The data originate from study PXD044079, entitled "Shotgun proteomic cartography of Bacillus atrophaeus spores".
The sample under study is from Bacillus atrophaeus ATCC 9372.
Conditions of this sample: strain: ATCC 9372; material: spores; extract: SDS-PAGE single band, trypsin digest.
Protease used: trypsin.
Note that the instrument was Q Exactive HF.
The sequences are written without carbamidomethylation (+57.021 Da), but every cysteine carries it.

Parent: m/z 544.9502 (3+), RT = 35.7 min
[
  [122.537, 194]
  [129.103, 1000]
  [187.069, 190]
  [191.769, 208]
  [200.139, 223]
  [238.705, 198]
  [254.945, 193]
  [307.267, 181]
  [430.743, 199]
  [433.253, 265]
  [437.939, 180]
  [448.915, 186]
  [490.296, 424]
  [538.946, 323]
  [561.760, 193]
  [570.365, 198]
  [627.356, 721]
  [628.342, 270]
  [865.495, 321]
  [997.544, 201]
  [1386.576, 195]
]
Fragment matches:
490.296  y4
627.356  y5
997.544  y8
538.946  p-H2O 3+
Peptide call: KSYGEAEQIHTITR (about even)
Neutral mass: 1631.829 Da